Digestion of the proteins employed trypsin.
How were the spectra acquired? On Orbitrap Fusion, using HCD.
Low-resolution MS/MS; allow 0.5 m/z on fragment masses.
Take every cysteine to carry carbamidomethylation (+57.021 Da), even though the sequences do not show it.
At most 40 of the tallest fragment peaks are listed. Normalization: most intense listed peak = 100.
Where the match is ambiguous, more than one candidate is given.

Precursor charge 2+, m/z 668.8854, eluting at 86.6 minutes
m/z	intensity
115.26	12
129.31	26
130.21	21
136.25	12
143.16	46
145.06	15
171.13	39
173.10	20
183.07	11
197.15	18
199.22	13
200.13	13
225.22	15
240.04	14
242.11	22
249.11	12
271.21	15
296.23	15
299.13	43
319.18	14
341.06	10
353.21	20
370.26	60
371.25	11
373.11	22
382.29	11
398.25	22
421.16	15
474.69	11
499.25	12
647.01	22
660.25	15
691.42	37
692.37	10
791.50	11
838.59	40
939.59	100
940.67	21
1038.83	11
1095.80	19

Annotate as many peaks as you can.
y3 373.11, y6 691.42, y7 838.59, y8 939.59, y9 1038.83, y10 1095.80, b2 171.13, b3 242.11, b4 299.13, b5 398.25, b6 499.25, a2 143.16, a4 271.21, a5 370.26, y6 isotope 692.37, y8 isotope 940.67

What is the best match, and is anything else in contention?
1) GLAGVTFGNFLIK (99%)

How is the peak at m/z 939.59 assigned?
Ion y8 is the peak at m/z 939.59: the last 8 residues (TFGNFLIK), charge 1+.